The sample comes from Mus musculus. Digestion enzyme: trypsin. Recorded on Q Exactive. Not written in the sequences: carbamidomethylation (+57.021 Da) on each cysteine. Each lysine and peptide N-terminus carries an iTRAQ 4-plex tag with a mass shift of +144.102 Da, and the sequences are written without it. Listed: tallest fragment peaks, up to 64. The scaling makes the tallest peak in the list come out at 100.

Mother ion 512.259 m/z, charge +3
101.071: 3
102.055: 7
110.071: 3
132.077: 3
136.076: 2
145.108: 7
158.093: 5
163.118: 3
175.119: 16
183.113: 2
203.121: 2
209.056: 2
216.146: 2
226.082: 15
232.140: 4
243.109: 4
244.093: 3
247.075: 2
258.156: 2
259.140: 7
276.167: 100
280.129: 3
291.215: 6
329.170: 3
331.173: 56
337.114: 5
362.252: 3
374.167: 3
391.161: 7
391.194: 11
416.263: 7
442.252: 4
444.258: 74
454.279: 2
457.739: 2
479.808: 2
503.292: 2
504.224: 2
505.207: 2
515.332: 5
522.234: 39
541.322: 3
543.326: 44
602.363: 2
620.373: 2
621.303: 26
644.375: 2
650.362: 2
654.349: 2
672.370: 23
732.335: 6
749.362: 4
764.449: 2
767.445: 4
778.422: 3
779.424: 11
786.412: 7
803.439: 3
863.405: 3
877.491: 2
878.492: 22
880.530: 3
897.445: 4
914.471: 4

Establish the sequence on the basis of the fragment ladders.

Since the precursor at m/z 512.259 has charge 3+, its neutral mass is 1533.755 Da.

y ladder from the C-terminus, baseline water + proton = 19.018:
y1 175.119: +156.101 = R
y2 276.167: +101.048 = T
y3 391.194: +115.027 = D
y4 522.234: +131.040 = M
y5 621.303: +99.069 = V
y6 749.362: +128.059 = Q
y7 863.405: +114.043 = N
How far from the last y ion to MH+? 671.36 = a gap, left open

With a proton (1.007) as the starting point, the b ladder from the N-terminus reads:
b1 216.146: +215.139 = A with the terminal +144.10
b2 331.173: +115.027 = D
b3 444.258: +113.085 = L/I
b4 543.326: +99.068 = V
b5 672.370: +129.044 = E
b6 786.412: +114.042 = N
b7 914.471: +128.059 = Q

Calculated mass 1533.758 Da; matched peptide ADIVENQVMDTR. Note that the steps do not separate L from I.

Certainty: almost certain, 99%
Fragment ions: 101.071 imm. Q, 102.055 imm. E, 145.108 cleaved tag, 158.093 y1-NH3, 175.119 y1, 216.146 b1, 226.082 internal EN-H2O, 243.109 internal NQ, 244.093 internal EN, 247.075 internal MD, 258.156 y2-H2O, 259.140 y2-NH3, 276.167 y2, 331.173 b2, 374.167 y3-NH3, 391.194 y3, 416.263 a3, 444.258 b3, 504.224 y4-H2O, 505.207 y4-NH3, 515.332 a4, 522.234 y4, 543.326 b4, 621.303 y5, 644.375 a5, 672.370 b5, 732.335 y6-NH3, 749.362 y6, 786.412 b6, 863.405 y7, 897.445 b7-NH3, 914.471 b7